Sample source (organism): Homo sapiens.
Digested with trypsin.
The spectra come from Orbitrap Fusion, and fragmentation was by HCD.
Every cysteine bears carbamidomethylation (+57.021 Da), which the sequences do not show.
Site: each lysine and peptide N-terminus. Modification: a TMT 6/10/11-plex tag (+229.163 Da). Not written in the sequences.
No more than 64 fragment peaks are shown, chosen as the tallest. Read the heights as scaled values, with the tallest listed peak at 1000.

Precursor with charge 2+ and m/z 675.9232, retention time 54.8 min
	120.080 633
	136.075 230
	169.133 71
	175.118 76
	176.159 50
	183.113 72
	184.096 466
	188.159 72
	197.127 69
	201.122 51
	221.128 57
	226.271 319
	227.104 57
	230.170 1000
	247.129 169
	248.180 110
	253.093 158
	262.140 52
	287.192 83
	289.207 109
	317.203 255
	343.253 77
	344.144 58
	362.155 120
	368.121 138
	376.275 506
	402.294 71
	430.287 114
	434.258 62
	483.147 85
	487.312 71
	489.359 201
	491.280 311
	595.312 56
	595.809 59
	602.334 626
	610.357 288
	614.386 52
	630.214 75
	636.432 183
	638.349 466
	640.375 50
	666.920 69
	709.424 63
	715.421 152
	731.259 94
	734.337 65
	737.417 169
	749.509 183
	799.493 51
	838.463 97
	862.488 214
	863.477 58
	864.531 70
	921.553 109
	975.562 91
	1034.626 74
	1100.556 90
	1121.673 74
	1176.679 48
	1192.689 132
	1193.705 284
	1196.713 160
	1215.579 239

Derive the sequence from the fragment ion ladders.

Given a precursor m/z of 675.9232 and a charge of 2+, the neutral mass equals 1349.832 Da.

y ladder, read from the C-terminal end, beginning with water plus a proton (19.018):
y1 376.275: +357.257 = K(+229.16)
y2 489.359: +113.084 = L/I
y3 636.432: +147.073 = F
y4 749.509: +113.077 = L/I
y5 864.531: +115.022 = D
y6 921.553: +57.022 = G
y7 1034.626: +113.073 = L/I
Gap between the last y ion and the whole peptide (MH+): 316.21 = S with the terminal +229.16

b series, N-terminal residue first, counted from a proton (1.007):
b1 317.203: +316.196 = S with the terminal +229.16
b2 430.287: +113.084 = L/I
b3 487.312: +57.025 = G
b4 602.334: +115.022 = D
b5 715.421: +113.087 = L/I
b6 862.488: +147.067 = F
b7 975.562: +113.074 = L/I
Beyond the last b ion, up to the whole peptide (MH+, less water): 357.27 = K(+229.16)

The peptide matched here is SIGDIFLK; its mass is calculated as 1349.832 Da. The mass differences alone cannot distinguish L from I.

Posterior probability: 0.99
Fragment assignments: y1 = 376.275; y2 = 489.359; y3 = 636.432; y4 = 749.509; y5 = 864.531; y6 = 921.553; y7 = 1034.626; b1 = 317.203; b2 = 430.287; b3 = 487.312; b4 = 602.334; b5 = 715.421; b6 = 862.488; b7 = 975.562; a1 = 289.207; a2 = 402.294; prec-H2O++ = 666.920; imm F = 120.080; whole tag = 230.170